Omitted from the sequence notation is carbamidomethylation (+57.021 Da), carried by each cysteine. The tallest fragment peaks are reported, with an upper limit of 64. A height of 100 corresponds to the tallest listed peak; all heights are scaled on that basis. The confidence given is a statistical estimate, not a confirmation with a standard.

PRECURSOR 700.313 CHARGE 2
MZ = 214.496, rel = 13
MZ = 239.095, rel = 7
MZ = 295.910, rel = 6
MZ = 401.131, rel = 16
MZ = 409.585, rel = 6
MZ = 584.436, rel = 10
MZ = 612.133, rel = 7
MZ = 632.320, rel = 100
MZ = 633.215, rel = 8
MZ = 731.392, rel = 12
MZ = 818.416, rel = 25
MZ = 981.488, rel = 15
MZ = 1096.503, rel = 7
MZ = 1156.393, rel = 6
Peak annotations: 632.320 -> y4; 731.392 -> y5 +V; 818.416 -> y6 +S; 981.488 -> y7 +Y; 1096.503 -> y8 +D; 401.131 -> b4-18
Ranked matches:
#1 ESSDYSVPCK(+72.02)R - moderate

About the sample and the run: Biological source: Homo sapiens. Sample details: strain: HepG2; material: cells; health: hepatoblastoma; genotype: SIRT1 knockout; extract: lysine lactylation peptide enrichment (pan anti-Kla). Digested with trypsin. Recorded with HCD fragmentation (instrument: Q Exactive HF).